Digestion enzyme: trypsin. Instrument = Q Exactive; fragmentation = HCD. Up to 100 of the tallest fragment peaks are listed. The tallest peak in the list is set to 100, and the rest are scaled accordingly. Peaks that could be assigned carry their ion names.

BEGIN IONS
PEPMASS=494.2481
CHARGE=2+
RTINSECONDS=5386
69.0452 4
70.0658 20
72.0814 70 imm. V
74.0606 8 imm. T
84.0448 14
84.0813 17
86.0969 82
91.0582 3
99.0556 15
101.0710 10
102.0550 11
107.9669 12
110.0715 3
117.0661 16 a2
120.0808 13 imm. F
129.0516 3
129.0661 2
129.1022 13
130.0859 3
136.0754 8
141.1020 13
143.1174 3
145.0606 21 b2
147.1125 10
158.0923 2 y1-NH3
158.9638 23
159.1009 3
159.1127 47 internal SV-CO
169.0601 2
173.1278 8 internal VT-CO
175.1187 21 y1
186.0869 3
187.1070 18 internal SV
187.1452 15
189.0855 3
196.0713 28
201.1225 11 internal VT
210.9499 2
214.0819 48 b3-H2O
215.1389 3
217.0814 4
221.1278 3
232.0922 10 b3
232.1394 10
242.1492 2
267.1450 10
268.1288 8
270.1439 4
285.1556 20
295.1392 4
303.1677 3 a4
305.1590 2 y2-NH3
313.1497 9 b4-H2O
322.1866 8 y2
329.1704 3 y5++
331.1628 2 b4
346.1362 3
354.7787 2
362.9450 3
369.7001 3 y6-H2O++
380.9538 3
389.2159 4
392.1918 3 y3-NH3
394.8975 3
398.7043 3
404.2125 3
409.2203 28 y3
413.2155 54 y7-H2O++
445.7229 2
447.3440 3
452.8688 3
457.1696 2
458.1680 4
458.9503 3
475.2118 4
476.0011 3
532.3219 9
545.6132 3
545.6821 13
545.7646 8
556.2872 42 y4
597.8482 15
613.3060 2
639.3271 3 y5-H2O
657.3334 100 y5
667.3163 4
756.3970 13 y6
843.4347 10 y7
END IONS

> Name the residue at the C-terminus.
R, arginine.

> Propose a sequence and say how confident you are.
{"GSSVTFSFR": 0.99}

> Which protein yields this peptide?
Keratin, type II cytoskeletal 2 epidermal (KRT2, P35908, Homo sapiens), residues 631 to 639.